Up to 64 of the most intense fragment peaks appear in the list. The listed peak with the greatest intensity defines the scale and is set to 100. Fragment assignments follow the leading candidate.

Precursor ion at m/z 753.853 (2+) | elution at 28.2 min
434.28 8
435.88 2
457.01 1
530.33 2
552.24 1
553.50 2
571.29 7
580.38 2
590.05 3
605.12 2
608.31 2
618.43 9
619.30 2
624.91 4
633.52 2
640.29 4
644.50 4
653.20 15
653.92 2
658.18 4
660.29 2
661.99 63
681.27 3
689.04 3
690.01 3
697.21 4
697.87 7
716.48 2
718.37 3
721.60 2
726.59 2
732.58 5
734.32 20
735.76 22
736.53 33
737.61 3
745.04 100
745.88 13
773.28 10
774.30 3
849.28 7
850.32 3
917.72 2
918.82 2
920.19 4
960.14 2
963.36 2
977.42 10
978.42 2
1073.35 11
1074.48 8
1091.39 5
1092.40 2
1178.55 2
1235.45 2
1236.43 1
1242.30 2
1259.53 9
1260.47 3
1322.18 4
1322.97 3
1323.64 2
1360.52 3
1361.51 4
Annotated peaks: [(434.28, "y3+ +WTK"), (571.29, "y4+ +H"), (734.32, "y5+ +Y"), (849.28, "y6+ +D"), (977.42, "y8+ +GA"), (1091.39, "y9+ +N"), (1235.45, "y11+ +GS"), (618.43, "y11++"), (661.99, "y12++ +S"), (697.21, "y13++ +A"), (658.18, "b8+"), (773.28, "b9+ +D"), (1073.35, "b11+ +YH"), (1259.53, "b12+ +W"), (1360.52, "b13+ +T"), (640.29, "b8-H2O+"), (653.20, "y12-H2O++ or y12-NH3++"), (745.04, "prec-H2O++"), (774.30, "b9+ M+1"), (850.32, "y6+ M+1"), (978.42, "y8+ M+1"), (1074.48, "b11+ M+1"), (1092.40, "y9+ M+1"), (1236.43, "y11+ M+1"), (1260.47, "b12+ M+1")]
Sequence: IASGSNGADYHWTK
How sure: very high, 99%
Other candidates: none
Modified residues: none; Chemical formula: C66H95N19O22; Theoretical neutral mass: 1505.6899 Da; Matched intensity: 66%; Protein: non-reducing end alpha-L-arabinofuranosidase (SAMN02745229_01022, A0A1M5WEP8); Residues: 209-222; Neutral mass: 1505.691 Da

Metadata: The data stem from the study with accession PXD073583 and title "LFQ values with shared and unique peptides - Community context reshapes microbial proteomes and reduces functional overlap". Conditions of this sample: medium: YCFA medium. The peptides result from digestion with trypsin. Fragmentation technique: CID. Fragment tolerance: 0.5 m/z.